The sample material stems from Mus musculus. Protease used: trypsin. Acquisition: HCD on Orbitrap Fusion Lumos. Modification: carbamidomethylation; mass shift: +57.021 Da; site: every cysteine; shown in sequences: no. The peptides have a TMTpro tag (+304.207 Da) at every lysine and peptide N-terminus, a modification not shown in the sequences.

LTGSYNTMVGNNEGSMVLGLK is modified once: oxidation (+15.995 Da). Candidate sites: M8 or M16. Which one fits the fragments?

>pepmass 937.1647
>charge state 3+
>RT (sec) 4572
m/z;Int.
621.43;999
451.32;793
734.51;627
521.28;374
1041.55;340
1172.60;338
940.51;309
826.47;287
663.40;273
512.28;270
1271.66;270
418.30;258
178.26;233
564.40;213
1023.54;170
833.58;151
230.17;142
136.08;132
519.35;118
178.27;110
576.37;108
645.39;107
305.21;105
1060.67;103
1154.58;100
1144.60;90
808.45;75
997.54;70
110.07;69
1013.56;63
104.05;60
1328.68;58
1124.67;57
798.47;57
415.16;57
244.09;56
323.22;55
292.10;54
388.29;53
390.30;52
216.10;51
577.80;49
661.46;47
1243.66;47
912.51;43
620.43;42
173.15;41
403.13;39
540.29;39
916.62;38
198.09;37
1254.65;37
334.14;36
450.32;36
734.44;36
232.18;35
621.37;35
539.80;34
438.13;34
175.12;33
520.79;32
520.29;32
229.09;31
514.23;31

b8 at 1172.60, b9 at 1271.66 and b10 at 1328.68: consistent with M16, not with M8. The answer is M16, corresponding to LTGSYNTMVGNNEGSM[Oxidation]VLGLK.

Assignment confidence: 99%
Fragment assignments:
imm. M	104.05
imm. Y	136.08
internal NT-H2O	198.09
internal NT	216.10
internal NN	229.09
internal NE	244.09
internal GSM[Oxidation]	292.10
intact tag	305.21
internal SM[Oxidation]V	334.14
a1	390.30
internal GNNE	415.16
b1	418.30
y1	451.32
b2	519.35
y2	564.40
b3	576.37
y3	621.43
b4-H2O	645.39
b4	663.40
y4	734.51
a5	798.47
b5-H2O	808.45
b5	826.47
y5	833.58
a6	912.51
y6-CH4SO	916.62
b6	940.51
a7	1013.56
b7-H2O	1023.54
b7	1041.55
y8-CH4SO	1060.67
y8	1124.67
a8	1144.60
b8-H2O	1154.58
b8	1172.60
a9	1243.66
b9	1271.66
b10	1328.68